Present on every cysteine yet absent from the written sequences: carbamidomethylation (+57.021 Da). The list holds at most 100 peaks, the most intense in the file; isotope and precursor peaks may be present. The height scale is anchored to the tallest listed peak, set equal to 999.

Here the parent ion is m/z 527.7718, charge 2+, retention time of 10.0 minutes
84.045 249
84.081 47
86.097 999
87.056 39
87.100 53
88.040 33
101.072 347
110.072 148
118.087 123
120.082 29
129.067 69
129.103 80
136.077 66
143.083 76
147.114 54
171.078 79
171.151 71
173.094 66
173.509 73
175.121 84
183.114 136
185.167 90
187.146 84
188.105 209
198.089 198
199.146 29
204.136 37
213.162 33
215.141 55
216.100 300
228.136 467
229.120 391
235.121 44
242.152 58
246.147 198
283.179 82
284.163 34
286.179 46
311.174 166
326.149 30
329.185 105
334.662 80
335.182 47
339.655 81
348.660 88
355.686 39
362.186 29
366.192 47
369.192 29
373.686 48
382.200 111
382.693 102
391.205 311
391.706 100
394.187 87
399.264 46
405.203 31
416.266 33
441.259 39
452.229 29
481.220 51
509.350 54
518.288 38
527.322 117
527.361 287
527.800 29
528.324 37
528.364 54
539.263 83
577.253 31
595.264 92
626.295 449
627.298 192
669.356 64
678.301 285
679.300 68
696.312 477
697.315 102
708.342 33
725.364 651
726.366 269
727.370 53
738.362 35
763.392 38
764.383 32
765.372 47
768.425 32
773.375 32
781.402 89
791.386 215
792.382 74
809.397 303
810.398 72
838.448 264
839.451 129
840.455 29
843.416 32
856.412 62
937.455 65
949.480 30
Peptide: AGAGHSNTLQV
Estimated confidence: firm
Mods: none | Formula: C43H71N15O16 | Calculated mass: 1053.5203 Da | Precursor error: +8.3 ppm | Intensity explained: 46% | Backbone bonds with an ion: 7 of 10 | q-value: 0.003 | Source protein: Pyruvate kinase 1 (CDC19, P00549) | Position in protein: 487-497 | Observed mass: 1053.529 Da | Cleavage: one end was not made by the enzyme
Assignments:
m/z 86.097: imm(L/I)
m/z 696.312: b8+
m/z 228.136: y2-H2O+
m/z 229.120: y2-NH3+
m/z 101.072: a2+
m/z 809.397: b9+
m/z 678.301: b8-H2O+
m/z 84.045: imm(Q-NH3)
m/z 791.386: b9-H2O+
m/z 246.147: y2+
m/z 311.174: NTL-H2O internal
m/z 110.072: imm(H)
m/z 118.087: y1+
m/z 329.185: NTL internal
m/z 697.315: b8+ M+1
m/z 595.264: b7+
m/z 781.402: a9+
m/z 348.660: b8++
m/z 394.187: b5+
m/z 339.655: b8-H2O++
m/z 810.398: b9+ M+1
m/z 129.067: b2+
m/z 679.300: b8-H2O+ M+1
m/z 937.455: b10+
m/z 87.100: imm(L/I) M+1
m/z 481.220: b6+
m/z 366.192: a5+
m/z 87.056: imm(N)
m/z 577.253: b7-H2O+
m/z 405.203: b9++

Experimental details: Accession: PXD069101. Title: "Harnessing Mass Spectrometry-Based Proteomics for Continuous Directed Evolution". Sample origin: Saccharomyces cerevisiae. The enzyme used for digestion was trypsin. Fragmentation used: HCD.